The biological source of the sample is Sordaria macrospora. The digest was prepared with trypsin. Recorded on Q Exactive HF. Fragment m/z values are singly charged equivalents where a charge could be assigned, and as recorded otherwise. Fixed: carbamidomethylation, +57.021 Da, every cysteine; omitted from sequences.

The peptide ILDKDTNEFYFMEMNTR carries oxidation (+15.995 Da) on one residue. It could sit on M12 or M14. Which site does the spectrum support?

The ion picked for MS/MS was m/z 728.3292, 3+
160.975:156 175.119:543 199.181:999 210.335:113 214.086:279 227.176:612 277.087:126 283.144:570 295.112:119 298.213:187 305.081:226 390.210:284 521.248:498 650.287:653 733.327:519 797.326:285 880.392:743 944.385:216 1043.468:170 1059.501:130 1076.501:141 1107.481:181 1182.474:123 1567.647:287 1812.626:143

Putting the modification on M12 matches y4 at 521.248 and y5 at 650.287; putting it on M14 does not. Modified at M12: ILDKDTNEFYFM[Oxidation]EMNTR.

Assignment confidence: 99%
Peaks accounted for: y1 at 175.119 | a2 at 199.181 | b2 at 227.176 | internal M[Oxidation]E at 277.087 | internal FM[Oxidation] at 295.112 | y3 at 390.210 | y4 at 521.248 | y5 at 650.287 | y6-CH4SO at 733.327 | y6 at 797.326 | y7-CH4SO at 880.392 | y7 at 944.385 | b9-NH3 at 1059.501